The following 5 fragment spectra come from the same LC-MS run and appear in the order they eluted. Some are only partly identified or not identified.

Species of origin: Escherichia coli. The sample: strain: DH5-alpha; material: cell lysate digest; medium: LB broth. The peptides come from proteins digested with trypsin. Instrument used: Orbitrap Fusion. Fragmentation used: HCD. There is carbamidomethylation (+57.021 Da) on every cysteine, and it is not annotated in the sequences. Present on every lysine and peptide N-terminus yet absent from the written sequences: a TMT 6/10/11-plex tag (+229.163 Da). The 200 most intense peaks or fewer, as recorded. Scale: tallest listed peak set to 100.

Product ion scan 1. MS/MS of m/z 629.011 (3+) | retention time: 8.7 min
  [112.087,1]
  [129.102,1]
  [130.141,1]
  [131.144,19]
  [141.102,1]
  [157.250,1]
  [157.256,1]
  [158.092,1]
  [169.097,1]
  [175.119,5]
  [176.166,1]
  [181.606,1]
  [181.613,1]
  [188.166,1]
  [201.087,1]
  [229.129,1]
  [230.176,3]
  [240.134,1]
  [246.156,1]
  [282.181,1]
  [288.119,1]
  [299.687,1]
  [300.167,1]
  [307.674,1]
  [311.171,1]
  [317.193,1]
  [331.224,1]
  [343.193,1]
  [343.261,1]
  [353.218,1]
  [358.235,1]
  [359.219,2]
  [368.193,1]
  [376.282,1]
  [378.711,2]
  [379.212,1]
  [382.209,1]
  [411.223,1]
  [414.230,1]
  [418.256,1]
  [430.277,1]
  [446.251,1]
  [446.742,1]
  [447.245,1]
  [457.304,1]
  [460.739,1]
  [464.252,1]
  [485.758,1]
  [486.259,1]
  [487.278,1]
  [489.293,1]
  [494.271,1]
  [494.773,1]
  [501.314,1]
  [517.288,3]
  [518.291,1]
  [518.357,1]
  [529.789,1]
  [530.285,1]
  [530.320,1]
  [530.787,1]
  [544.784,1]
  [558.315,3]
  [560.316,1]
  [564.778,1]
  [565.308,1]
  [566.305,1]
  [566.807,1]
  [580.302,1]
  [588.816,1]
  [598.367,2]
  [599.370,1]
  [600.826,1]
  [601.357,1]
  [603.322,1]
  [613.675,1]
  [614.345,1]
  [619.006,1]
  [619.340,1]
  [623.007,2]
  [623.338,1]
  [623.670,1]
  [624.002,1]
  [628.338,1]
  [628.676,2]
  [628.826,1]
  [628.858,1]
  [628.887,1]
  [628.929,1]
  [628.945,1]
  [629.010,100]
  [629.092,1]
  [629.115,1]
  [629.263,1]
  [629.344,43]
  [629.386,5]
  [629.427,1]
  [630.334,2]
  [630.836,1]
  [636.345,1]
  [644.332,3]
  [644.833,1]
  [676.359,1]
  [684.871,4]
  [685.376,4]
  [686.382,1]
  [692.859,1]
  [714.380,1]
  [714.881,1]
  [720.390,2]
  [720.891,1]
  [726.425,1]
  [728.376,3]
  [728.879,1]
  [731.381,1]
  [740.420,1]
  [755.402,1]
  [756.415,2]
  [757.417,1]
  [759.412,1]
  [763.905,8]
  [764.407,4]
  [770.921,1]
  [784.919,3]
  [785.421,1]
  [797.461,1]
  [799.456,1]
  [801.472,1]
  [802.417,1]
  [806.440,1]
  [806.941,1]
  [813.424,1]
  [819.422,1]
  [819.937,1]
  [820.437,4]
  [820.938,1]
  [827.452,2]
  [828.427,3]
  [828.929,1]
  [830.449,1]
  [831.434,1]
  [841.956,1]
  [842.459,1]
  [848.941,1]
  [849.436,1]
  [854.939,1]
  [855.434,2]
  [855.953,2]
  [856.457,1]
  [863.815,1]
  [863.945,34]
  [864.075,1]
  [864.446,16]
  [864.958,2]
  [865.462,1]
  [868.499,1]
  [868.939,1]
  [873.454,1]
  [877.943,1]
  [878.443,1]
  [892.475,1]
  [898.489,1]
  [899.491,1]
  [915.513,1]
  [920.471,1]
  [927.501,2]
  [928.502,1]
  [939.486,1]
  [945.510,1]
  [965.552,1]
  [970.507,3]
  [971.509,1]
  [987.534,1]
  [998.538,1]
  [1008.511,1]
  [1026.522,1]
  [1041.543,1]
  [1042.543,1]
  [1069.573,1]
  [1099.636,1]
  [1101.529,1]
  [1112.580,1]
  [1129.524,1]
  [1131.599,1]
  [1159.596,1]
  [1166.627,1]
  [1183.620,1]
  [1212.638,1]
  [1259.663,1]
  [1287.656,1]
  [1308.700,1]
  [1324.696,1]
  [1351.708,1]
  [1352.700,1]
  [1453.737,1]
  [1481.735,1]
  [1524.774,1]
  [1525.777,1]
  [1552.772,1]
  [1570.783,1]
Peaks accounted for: none made
Proposed peptide: no reliable match
Observed mass: 1884.011 Da

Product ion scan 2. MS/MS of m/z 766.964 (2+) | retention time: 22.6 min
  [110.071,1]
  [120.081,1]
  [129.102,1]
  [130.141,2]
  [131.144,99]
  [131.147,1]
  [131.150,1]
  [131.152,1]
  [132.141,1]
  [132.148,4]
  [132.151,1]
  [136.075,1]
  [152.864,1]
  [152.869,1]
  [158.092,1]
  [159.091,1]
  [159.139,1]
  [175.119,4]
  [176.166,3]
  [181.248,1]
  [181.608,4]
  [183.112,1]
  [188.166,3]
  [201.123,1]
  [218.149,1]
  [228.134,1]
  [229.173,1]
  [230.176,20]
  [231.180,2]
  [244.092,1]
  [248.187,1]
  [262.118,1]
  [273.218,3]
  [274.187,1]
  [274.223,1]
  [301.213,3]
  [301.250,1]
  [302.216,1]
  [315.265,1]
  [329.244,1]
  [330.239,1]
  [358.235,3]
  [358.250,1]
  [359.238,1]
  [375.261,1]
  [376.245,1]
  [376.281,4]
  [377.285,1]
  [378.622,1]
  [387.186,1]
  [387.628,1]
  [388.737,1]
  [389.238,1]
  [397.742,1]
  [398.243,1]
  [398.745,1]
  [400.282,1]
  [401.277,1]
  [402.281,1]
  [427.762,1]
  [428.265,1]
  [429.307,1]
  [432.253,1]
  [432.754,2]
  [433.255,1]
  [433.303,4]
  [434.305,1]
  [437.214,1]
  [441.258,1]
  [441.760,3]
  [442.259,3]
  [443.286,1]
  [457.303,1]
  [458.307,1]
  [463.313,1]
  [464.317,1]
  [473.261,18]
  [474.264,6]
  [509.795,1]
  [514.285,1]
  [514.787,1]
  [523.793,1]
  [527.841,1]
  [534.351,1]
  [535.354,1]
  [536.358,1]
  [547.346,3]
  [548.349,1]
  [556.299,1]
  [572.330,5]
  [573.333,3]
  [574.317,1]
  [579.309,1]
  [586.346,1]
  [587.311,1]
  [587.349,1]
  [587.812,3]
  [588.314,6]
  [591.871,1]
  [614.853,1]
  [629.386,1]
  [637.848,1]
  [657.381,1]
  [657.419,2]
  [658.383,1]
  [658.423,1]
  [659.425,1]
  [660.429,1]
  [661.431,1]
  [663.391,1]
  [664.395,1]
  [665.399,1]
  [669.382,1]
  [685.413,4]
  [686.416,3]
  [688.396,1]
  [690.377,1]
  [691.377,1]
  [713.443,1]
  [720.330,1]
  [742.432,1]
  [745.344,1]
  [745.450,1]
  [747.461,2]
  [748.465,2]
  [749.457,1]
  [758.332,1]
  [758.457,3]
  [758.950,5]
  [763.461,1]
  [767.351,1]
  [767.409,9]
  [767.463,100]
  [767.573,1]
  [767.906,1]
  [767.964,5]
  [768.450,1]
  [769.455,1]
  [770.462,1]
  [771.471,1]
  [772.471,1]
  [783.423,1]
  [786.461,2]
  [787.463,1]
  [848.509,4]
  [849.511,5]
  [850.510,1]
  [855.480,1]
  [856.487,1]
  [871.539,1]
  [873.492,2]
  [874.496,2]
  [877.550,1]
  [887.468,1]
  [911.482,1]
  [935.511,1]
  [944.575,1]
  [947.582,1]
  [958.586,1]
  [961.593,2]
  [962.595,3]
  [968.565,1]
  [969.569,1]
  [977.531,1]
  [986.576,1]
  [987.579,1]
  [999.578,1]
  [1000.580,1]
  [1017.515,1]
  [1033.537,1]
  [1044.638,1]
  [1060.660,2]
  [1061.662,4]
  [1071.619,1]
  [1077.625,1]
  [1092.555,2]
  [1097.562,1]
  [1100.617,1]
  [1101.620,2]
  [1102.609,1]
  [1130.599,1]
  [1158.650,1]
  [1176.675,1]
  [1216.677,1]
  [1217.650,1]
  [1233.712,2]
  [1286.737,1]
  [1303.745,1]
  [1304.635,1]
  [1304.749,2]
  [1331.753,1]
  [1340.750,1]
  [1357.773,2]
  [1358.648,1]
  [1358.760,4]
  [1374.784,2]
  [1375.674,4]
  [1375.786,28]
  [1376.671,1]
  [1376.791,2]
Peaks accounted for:
- 376.281: y1
- 433.303: y2
- 547.346: y3
- 660.429: y4
- 747.461: y5
- 848.509: y6
- 961.593: y7
- 1060.660: y8
- 301.213: b1
- 358.235: b2
- 473.261: b3
- 572.330: b4
- 685.413: b5
- 786.461: b6
- 873.492: b7
- 986.576: b8
- 1100.617: b9
- 944.575: y7-NH3
- 1158.650: y9-NH3
- 855.480: b7-H2O
- 968.565: b8-H2O
- 273.218: a1
- 330.239: a2
- 657.419: a5
- 958.586: a8
- 758.457: precursor-NH3²⁺
- 130.141: tag reporter
- 131.144: tag reporter
- 131.147: tag reporter
- 131.150: tag reporter
- 131.152: tag reporter
- 274.223: a1+i
- 302.216: b1+i
- 359.238: b2+i
- 377.285: y1+i
- 434.305: y2+i
- 474.264: b3+i
- 548.349: y3+i
- 573.333: b4+i
- 658.423: a5+i
- 659.425: a5+2i
- 686.416: b5+i
- 787.463: b6+i
- 856.487: b7-H2O+i
- 874.496: b7+i
Proposed peptide: AGDVITSLNGK
Estimated confidence: secure, 99%
Theoretical neutral mass: 1531.8976 Da
Backbone bonds with an ion: 10 of 10
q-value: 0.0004
Observed mass: 1531.913 Da

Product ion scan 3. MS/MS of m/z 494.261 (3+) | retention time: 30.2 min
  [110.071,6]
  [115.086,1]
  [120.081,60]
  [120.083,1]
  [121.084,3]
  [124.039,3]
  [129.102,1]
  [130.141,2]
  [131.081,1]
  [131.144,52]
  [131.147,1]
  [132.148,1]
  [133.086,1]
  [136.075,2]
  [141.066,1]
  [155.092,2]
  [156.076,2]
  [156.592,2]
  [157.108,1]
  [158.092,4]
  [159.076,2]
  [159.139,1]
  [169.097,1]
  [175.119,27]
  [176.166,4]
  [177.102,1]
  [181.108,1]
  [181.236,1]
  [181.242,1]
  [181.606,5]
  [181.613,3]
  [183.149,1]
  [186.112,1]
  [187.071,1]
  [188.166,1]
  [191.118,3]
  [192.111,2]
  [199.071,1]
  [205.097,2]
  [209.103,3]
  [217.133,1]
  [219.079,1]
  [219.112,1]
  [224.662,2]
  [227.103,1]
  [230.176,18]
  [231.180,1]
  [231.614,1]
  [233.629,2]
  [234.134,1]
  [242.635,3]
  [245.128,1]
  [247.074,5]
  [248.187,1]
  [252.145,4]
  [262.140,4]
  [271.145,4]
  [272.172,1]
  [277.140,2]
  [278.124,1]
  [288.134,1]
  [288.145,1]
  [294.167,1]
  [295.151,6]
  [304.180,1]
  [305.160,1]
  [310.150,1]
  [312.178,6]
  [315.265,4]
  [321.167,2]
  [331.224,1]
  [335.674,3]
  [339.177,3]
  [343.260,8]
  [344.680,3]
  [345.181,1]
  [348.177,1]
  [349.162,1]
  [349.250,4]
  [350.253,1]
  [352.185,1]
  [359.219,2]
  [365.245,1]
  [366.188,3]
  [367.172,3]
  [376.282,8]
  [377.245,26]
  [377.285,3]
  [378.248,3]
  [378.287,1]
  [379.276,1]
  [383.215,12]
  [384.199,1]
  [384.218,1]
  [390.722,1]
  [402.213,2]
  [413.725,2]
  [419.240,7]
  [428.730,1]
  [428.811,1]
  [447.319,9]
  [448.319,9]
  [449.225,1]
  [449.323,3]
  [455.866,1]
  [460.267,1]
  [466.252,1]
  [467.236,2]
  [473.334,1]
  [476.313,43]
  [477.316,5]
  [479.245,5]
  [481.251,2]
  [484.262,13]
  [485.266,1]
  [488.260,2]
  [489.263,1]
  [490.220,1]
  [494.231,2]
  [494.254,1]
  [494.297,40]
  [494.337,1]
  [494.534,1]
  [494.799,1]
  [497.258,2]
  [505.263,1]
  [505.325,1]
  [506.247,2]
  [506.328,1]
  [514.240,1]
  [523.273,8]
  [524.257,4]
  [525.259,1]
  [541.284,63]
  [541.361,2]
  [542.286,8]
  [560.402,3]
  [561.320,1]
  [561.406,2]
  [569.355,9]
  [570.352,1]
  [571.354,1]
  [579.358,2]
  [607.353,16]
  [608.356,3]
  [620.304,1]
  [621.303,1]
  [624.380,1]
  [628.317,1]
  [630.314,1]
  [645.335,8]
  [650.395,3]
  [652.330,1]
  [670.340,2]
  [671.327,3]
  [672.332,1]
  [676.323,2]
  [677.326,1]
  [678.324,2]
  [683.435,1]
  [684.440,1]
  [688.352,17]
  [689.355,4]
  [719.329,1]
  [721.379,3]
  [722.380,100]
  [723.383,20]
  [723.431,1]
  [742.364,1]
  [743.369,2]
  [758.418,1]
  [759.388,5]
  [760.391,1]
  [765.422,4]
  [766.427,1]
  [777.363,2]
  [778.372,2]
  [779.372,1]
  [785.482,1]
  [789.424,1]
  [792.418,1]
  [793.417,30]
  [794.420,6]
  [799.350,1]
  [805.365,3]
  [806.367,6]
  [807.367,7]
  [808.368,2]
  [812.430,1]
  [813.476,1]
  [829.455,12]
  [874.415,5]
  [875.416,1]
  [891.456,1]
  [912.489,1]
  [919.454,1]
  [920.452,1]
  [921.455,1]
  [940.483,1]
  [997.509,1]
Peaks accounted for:
- 175.119: y1
- 312.178: y2
- 156.592: y2²⁺
- 383.215: y3
- 192.111: y3²⁺
- 484.262: y4
- 242.635: y4²⁺
- 541.284: y5
- 271.145: y5²⁺
- 688.352: y6
- 344.680: y6²⁺
- 759.388: y7
- 874.415: y8
- 607.353: b3
- 722.380: b4
- 793.417: b5
- 940.483: b6
- 997.509: b7
- 157.108: y1-H2O
- 158.092: y1-NH3
- 294.167: y2-H2O
- 295.151: y2-NH3
- 366.188: y3-NH3
- 466.252: y4-H2O
- 467.236: y4-NH3
- 233.629: y4-H2O²⁺
- 523.273: y5-H2O
- 524.257: y5-NH3
- 262.140: y5-H2O²⁺
- 670.340: y6-H2O
- 671.327: y6-NH3
- 335.674: y6-H2O²⁺
- 742.364: y7-NH3
- 579.358: a3
- 912.489: a6
- 494.254: precursor³⁺
- 131.081: internal-GT-CO
- 141.066: internal-GT-H2O
- 159.076: internal-GT
- 177.102: internal-FG-CO
- 181.108: internal-AH-CO
- 187.071: internal-DA
- 191.118: internal-AF-CO
- 205.097: internal-FG
- 209.103: internal-AH
- 219.079: internal-MD-CO
- 219.112: internal-AF
- 247.074: internal-MD
- 310.150: internal-TAH
- 367.172: internal-GTAH
- 110.071: Imm-H
- 120.081: Imm-F
- 130.141: tag reporter
- 131.144: tag reporter
- 131.147: tag reporter
- 121.084: Imm-F+i
- 132.148: tag reporter+i
- 345.181: y6²⁺+i
- 384.218: y3+i
- 485.266: y4+i
- 525.259: y5-NH3+i
- 542.286: y5+i
- 608.356: b3+i
- 672.332: y6-NH3+i
- 689.355: y6+i
- 723.383: b4+i
- 760.391: y7+i
- 794.420: b5+i
- 875.416: y8+i
Proposed peptide: FVMDAFGTAHR
Estimated confidence: secure, 99%
Theoretical neutral mass: 1479.7496 Da
Backbone bonds with an ion: 8 of 10
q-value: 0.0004
Observed mass: 1479.761 Da
Specificity: one end was not made by the enzyme

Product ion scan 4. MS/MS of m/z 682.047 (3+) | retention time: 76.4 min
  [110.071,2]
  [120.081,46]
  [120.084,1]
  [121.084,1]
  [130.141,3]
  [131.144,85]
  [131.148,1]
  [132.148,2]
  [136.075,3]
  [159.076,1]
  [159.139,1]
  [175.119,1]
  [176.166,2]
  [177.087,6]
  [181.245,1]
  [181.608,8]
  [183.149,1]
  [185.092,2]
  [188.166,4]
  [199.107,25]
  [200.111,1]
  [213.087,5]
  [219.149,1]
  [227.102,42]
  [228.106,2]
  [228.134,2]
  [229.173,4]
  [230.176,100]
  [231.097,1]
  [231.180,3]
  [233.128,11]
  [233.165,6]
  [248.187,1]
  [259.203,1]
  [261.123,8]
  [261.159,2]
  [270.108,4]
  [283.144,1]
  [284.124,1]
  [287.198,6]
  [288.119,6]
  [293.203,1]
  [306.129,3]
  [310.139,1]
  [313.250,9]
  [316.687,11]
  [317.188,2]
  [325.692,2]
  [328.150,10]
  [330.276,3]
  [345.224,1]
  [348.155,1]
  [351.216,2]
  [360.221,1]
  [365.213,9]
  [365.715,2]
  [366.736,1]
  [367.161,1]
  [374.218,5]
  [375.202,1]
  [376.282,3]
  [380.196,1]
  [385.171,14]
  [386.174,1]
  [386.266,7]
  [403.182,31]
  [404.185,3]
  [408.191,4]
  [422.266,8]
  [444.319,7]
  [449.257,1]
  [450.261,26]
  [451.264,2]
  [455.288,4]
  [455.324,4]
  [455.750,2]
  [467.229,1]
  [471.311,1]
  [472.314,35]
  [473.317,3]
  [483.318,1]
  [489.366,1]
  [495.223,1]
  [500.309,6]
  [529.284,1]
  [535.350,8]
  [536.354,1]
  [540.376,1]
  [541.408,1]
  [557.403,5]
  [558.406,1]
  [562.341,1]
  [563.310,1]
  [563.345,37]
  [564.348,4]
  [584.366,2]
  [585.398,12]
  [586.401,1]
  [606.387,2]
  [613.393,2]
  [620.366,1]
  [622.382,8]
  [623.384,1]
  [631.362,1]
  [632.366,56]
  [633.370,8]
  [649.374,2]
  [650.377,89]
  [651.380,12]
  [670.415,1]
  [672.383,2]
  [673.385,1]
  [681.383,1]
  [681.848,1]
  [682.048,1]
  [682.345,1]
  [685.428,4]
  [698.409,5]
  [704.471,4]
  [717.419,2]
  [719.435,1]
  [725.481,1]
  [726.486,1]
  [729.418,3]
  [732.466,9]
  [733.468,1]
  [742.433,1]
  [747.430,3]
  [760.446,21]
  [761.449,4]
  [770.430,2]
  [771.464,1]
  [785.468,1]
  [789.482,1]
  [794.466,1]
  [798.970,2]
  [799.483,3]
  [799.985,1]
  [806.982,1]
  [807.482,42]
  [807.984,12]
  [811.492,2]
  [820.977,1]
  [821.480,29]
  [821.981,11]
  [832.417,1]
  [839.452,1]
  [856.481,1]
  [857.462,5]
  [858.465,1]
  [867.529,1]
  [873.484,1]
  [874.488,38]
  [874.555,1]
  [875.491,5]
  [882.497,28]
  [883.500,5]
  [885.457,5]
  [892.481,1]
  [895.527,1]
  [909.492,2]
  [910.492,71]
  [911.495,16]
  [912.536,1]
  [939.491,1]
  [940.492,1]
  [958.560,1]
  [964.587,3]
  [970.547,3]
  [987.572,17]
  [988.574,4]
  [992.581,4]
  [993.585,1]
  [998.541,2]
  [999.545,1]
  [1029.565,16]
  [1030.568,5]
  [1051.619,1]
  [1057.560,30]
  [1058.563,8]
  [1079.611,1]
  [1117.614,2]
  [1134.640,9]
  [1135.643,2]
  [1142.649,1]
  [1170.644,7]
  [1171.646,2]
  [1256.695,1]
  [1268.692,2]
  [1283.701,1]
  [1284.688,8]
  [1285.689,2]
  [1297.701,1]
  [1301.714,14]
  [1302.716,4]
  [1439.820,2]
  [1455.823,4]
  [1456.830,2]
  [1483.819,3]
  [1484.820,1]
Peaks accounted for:
- 177.087: y2
- 306.129: y3
- 403.182: y4
- 760.446: y5
- 874.488: y6
- 987.572: y7
- 1134.640: y8
- 1297.701: y9
- 287.198: b1
- 450.261: b2
- 563.345: b3
- 650.377: b4
- 747.430: b5
- 910.492: b6
- 1057.560: b7
- 1170.644: b8
- 1284.688: b9
- 821.480: b10²⁺
- 159.076: y2-H2O
- 288.119: y3-H2O
- 385.171: y4-H2O
- 742.433: y5-H2O
- 856.481: y6-H2O
- 857.462: y6-NH3
- 970.547: y7-NH3
- 1117.614: y8-NH3
- 632.366: b4-H2O
- 729.418: b5-H2O
- 892.481: b6-H2O
- 259.203: a1
- 422.266: a2
- 535.350: a3
- 622.382: a4
- 719.435: a5
- 882.497: a6
- 1029.565: a7
- 1142.649: a8
- 1256.695: a9
- 682.048: precursor³⁺
- 185.092: internal-SP
- 199.107: internal-PE-CO
- 213.087: internal-ET-H2O
- 227.102: internal-PE
- 228.134: internal-IN
- 231.097: internal-ET
- 233.128: internal-PY-CO
- 233.165: internal-FI-CO
- 261.123: internal-PY
- 261.159: internal-FI
- 310.139: internal-PET-H2O
- 328.150: internal-PET
- 348.155: internal-SPY
- 375.202: internal-FIN
- 408.191: internal-PYF
- 444.319: internal-NK-CO
- 455.324: internal-KP
- 472.314: internal-NK
- 495.223: internal-SPYF
- 584.366: internal-KPE
- 585.398: internal-INK
- 698.409: internal-NKPE
- 732.466: internal-FINK
- 992.581: internal-PYFINK
- 120.081: Imm-F
- 136.075: Imm-Y
- 130.141: tag reporter
- 131.144: tag reporter
- 131.148: tag reporter
- 121.084: Imm-F+i
- 132.148: tag reporter+i
- 200.111: internal-PE-CO+i
- 228.106: internal-PE+i
- 386.174: y4-H2O+i
- 404.185: y4+i
- 451.264: b2+i
- 473.317: internal-NK+i
- 536.354: a3+i
- 564.348: b3+i
- 586.401: internal-INK+i
- 623.384: a4+i
- 633.370: b4-H2O+i
- 651.380: b4+i
- 733.468: internal-FINK+i
- 761.449: y5+i
- 821.981: b10²⁺+i
- 858.465: y6-NH3+i
- 875.491: y6+i
- 883.500: a6+i
- 911.495: b6+i
- 988.574: y7+i
- 993.585: internal-PYFINK+i
- 1030.568: a7+i
- 1058.563: b7+i
- 1135.643: y8+i
- 1171.646: b8+i
- 1285.689: b9+i
Proposed peptide: GYLSPYFINKPETG
Estimated confidence: secure, 99%
Theoretical neutral mass: 2043.1083 Da
Backbone bonds with an ion: 12 of 13
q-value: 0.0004
Observed mass: 2043.119 Da
Specificity: one end was not made by the enzyme

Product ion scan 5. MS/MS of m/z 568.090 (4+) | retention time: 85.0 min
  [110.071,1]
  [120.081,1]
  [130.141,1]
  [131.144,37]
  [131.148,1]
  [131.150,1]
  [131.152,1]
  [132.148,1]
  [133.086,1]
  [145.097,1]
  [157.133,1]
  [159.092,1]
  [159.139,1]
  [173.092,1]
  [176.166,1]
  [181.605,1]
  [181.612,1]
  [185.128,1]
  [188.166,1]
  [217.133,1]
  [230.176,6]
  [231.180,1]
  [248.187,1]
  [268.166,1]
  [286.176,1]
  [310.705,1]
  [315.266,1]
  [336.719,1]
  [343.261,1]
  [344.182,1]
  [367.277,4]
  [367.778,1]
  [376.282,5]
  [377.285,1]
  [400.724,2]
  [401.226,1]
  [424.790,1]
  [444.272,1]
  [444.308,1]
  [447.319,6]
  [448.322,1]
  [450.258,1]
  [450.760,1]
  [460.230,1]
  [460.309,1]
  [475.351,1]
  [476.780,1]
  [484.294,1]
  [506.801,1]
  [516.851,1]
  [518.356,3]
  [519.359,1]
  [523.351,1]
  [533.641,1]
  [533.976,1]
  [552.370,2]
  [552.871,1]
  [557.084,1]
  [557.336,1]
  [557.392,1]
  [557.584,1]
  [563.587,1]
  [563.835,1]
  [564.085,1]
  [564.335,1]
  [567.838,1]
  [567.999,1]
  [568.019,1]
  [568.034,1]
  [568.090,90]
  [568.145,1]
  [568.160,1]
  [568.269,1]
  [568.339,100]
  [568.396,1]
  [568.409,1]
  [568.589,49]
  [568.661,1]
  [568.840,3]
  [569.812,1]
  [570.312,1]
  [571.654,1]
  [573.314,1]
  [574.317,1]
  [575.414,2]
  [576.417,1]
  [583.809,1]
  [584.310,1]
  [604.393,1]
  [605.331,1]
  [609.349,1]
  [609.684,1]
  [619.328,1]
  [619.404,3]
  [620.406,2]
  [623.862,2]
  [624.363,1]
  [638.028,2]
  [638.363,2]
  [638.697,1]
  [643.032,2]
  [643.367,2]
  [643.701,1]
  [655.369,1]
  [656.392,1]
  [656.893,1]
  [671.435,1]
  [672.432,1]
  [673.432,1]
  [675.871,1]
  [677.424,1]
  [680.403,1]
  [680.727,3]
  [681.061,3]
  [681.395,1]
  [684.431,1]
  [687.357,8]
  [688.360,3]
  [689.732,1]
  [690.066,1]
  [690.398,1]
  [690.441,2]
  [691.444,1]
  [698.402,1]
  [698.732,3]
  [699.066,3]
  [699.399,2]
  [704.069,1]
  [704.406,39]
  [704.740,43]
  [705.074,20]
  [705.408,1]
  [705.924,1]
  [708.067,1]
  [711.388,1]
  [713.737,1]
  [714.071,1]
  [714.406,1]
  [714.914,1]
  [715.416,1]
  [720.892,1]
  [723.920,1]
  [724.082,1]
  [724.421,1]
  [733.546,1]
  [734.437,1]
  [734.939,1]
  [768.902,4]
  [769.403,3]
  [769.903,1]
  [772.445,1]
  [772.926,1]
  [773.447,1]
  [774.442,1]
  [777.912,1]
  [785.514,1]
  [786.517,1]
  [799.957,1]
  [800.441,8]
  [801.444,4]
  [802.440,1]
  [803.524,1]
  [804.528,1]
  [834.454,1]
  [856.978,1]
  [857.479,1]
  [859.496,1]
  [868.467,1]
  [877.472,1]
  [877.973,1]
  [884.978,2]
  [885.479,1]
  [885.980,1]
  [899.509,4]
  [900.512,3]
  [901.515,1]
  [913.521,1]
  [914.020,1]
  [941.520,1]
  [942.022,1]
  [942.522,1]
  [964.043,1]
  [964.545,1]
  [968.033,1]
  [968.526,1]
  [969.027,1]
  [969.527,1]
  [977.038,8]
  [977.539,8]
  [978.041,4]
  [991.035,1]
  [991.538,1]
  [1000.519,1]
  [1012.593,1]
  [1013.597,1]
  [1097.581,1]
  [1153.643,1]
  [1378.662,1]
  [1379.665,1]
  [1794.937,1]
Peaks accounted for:
- 376.282: y1
- 733.546: y2
- 367.277: y2²⁺
- 424.790: y3²⁺
- 460.309: y4²⁺
- 516.851: y5²⁺
- 552.370: y6²⁺
- 656.392: y8²⁺
- 705.924: y9²⁺
- 734.437: y10²⁺
- 799.957: y11²⁺
- 533.641: y11³⁺
- 856.978: y12²⁺
- 571.654: y12³⁺
- 913.521: y13²⁺
- 609.349: y13³⁺
- 964.043: y14²⁺
- 643.032: y14³⁺
- 343.261: b1
- 444.308: b2
- 557.392: b3
- 671.435: b4
- 859.496: b6
- 315.266: a1
- 563.587: precursor-H2O⁴⁺
- 563.835: precursor-NH3⁴⁺
- 568.090: precursor⁴⁺
- 130.141: tag reporter
- 131.144: tag reporter
- 131.148: tag reporter
- 131.150: tag reporter
- 131.152: tag reporter
- 367.778: y2²⁺+i
- 377.285: y1+i
- 533.976: y11³⁺+i
- 552.871: y6²⁺+i
- 564.085: precursor-NH3⁴⁺+i
- 564.335: precursor-NH3⁴⁺+2i
- 609.684: y13³⁺+i
- 643.367: y14³⁺+i
- 643.701: y14³⁺+2i
- 656.893: y8²⁺+i
- 734.939: y10²⁺+i
- 857.479: y12²⁺+i
- 914.020: y13²⁺+i
- 964.545: y14²⁺+i
Proposed peptide: ITLNMGVGEAIADKK plus a sodium ion in place of a proton (+21.982 Da), site not determined
Estimated confidence: probable, 90%
Observed mass: 2268.331 Da